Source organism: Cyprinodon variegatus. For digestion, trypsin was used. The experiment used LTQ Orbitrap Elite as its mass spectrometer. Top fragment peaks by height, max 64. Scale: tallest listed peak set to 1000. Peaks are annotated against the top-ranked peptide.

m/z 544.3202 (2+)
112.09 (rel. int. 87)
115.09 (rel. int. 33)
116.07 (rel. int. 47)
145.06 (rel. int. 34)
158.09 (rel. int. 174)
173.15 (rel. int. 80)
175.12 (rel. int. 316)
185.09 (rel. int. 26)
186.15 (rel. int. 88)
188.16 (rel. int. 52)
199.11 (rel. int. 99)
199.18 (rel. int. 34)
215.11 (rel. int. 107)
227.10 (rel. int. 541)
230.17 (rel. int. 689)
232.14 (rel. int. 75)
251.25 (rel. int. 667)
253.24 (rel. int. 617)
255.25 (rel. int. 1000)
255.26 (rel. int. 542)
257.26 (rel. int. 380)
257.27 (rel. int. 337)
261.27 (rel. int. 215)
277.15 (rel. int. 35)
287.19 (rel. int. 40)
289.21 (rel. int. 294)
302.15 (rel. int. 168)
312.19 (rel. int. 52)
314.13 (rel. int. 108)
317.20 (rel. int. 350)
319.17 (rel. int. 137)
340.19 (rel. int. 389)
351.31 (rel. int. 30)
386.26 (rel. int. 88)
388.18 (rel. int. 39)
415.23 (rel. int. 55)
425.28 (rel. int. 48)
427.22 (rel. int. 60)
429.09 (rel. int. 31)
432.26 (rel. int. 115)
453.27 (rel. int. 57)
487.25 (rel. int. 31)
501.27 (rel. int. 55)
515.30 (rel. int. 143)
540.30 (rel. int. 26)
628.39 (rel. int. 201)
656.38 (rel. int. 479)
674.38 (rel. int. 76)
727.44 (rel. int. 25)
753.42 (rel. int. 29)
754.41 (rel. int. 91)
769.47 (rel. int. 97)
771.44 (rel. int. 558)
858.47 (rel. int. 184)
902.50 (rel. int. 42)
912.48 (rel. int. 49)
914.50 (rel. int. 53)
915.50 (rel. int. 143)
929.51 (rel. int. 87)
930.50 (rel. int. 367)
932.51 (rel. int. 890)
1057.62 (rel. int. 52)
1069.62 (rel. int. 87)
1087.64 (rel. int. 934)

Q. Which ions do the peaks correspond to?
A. 112.09 [immonium R-NH3], 158.09 [y1-NH3], 175.12 [y1], 215.11 [y2-NH3], 230.17 [intact tag], 232.14 [y2], 289.21 [a1], 302.15 [y3-NH3], 317.20 [b1], 319.17 [y3], 340.19 [int PEI], 386.26 [a2], 415.23 [y4-NH3], 432.26 [y4], 453.27 [int PEII], 515.30 [a3], 540.30 [int PEIIS], 628.39 [a4], 656.38 [b4], 674.38 [y6], 753.42 [y7-H2O], 754.41 [y7-NH3], 769.47 [b5], 771.44 [y7], 1087.64 [precursor]

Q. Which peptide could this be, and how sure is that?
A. [TMT6plex]-SPEIISGR (firm, 99%)